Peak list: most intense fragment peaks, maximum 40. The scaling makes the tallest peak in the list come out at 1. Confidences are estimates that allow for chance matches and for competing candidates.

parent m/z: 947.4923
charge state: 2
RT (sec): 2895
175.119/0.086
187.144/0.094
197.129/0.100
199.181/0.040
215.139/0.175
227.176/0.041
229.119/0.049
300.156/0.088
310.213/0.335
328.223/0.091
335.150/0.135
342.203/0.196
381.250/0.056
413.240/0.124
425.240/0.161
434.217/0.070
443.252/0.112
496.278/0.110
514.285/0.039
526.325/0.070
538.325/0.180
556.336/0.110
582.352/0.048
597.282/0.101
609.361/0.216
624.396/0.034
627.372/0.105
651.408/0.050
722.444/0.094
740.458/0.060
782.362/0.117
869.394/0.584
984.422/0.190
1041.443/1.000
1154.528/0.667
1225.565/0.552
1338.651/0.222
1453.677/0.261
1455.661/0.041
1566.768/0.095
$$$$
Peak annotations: 1041.443 [y9], 1154.528 [y10], 869.394 [y7], 1225.565 [y11], 310.213 [b3-H2O], 1453.677 [y13], 1338.651 [y12], 342.203 [internal ILD], 984.422 [y8], 538.325 [b5-H2O], 215.139 [b2], 335.150 [y2], 413.240 [internal LDLA], 782.362 [y6], 443.252 [internal TILD], 556.336 [b5], 597.282 [y4], 197.129 [b2-H2O], 1566.768 [y14], 722.444 [b7-H2O], 187.144 [a2], 328.223 [b3], 300.156 [internal DLA], 175.119 [y1], 434.217 [y3], 740.458 [b7], 651.408 [b6-H2O], 229.119 [internal LD], 227.176 [internal IL], 199.181 [internal IL-CO]
Rank 1: LTILDLALGDSGQYVC(+57.02)R (0.99)
Molecular formula: C82H136N22O27S
Share of listed intensity explained: 87%
Backbone bonds with an ion: 14 of 16
Neutral mass: 1892.970 Da
Residues the ladder does not order: L1-T2, G12-Q13

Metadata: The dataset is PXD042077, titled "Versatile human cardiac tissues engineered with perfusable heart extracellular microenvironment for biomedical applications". Species sampled: Sus scrofa domesticus. Experimental condition: material: decellularized heart extracellular matrix hydrogel. Digest: trypsin. The instrument in this experiment was Q Exactive HF; ions were fragmented by HCD.